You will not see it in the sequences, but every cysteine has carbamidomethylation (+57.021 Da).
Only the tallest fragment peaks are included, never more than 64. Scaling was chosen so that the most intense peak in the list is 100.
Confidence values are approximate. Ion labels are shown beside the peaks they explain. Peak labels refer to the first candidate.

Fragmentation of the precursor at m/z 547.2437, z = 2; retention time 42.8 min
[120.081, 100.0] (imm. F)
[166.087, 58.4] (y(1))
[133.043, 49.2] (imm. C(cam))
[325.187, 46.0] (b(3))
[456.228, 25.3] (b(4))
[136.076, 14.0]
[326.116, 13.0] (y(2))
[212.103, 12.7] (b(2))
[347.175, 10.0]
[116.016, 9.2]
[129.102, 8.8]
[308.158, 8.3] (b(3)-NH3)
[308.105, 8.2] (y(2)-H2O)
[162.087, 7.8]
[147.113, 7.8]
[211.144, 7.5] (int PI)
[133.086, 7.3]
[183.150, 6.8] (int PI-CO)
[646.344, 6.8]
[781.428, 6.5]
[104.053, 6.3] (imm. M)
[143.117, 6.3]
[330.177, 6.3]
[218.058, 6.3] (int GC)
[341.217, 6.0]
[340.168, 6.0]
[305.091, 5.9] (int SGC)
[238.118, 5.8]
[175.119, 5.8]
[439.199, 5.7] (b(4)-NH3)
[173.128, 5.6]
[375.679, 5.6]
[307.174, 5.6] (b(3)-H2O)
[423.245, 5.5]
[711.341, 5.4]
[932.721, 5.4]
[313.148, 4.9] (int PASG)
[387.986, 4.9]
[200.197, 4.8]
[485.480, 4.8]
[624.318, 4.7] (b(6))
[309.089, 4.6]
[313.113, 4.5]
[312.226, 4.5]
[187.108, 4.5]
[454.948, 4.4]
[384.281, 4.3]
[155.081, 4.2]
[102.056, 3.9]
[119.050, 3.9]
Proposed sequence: NPIMPASGCF (0.99)
Modified residues: only the fixed ones
Explained intensity: 66%
Backbone bonds with an ion: 6 of 9
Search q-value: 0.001
Residues whose order the peaks leave open: N1-P2, P5-A6, S7-G8

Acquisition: The peptides result from digestion with trypsin. Instrument: Q Exactive HF; fragmentation: HCD.